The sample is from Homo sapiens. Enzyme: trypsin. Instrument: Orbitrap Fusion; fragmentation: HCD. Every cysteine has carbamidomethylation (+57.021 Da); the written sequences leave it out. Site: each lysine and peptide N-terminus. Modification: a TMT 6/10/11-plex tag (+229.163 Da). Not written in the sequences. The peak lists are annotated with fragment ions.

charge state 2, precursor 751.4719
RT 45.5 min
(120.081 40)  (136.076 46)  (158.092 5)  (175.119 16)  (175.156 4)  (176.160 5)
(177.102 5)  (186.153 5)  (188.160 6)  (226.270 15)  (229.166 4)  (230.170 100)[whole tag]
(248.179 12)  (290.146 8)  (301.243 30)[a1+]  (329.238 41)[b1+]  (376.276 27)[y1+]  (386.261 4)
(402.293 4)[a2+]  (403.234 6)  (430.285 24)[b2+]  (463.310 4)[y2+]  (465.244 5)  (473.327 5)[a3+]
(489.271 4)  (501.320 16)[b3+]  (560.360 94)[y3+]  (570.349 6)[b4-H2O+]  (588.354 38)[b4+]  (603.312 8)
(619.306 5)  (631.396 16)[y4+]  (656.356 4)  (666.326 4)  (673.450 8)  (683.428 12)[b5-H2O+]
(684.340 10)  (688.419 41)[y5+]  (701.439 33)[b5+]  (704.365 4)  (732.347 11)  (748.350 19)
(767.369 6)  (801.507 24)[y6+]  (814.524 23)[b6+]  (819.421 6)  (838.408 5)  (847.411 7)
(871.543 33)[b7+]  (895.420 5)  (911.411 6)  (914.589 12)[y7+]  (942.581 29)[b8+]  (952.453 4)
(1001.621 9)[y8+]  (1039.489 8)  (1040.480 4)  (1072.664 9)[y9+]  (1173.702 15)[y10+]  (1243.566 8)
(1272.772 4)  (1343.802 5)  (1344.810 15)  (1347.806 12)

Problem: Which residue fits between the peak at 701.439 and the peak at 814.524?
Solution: Gap: 113.085 | Match: leucine or isoleucine (L/I) | Residue mass: 113.084

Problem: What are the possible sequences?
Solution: VTASLLGAPSK
ID confidence: 99%

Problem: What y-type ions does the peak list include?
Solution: y1, y2, y3, y4, y5, y6, y7, y8, y9 and y10.

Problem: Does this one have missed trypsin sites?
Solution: No site was missed.

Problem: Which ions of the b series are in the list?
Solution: b1, b2, b3, b4, b5, b6, b7 and b8.